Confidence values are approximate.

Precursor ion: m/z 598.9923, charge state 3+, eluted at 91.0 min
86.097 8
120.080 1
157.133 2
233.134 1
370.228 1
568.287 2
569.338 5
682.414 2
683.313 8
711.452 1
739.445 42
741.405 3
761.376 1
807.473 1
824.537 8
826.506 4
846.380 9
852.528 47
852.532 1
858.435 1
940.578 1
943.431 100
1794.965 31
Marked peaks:
  943.431 y7
  852.528 b8
  739.445 b7
  846.380 y6
  86.097 imm L/I
  824.537 a8
  683.313 y5
  569.338 b5
  568.287 y4
  682.414 b6
  370.228 b7²⁺
  711.452 a7
Ranked matches:
  RLGLELGLPYDMVYR - 99%
Mods: none | Monoisotopic mass: 1793.9498 Da | Share of listed intensity explained: 83% | Bond coverage: 7 of 14 | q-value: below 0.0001 | Source protein: GMP synthase [glutamine-hydrolyzing] (guaA, Q3K7D0) | Precursor neutral mass: 1793.955 Da | Order not fixed by the main ion series: R1-E5, M12-R15

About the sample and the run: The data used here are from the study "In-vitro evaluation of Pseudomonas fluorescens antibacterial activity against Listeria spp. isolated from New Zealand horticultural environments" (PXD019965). The material is from Pseudomonas fluorescens. Pseudomonas fluorescens isolates from an apple packhouse that inhibit Listeria on solid media were profiled by whole-cell lysate proteomics to compare secretion system proteins, especially the type VI secretion system, among strains. Four strains were analysed. Experimental condition: material: cells; medium: BHI broth; time: 24 h growth; extract: whole-cell lysate, tryptic digest. The enzyme used for digestion was trypsin. What were the spectra measured on? TripleTOF 6600.